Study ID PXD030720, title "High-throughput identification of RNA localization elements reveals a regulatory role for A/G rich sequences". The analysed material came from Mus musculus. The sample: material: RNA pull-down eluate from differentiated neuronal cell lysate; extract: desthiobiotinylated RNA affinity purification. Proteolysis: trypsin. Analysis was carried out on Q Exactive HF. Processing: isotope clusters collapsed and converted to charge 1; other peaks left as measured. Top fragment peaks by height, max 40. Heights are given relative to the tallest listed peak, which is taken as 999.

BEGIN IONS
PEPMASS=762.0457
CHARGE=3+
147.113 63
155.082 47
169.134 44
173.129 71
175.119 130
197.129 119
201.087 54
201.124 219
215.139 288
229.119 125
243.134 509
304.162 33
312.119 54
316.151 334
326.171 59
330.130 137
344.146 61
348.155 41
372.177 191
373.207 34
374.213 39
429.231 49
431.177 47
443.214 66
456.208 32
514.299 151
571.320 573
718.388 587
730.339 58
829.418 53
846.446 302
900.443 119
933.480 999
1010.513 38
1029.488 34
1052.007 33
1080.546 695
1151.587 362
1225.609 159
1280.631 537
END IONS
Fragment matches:
147.11  y1
373.21  y3
730.34  y7
900.44  y9
1029.49  y10
1225.61  y12
229.12  b2
316.15  b3
201.12  a2
Proposed sequence: EVSETLEISAPVEAVDQGGPEK
How sure: good
Monoisotopic mass: 2283.1118 Da; Mass error: +1.5 ppm; Matched intensity: 15%; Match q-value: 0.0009; Precursor neutral mass: 2283.115 Da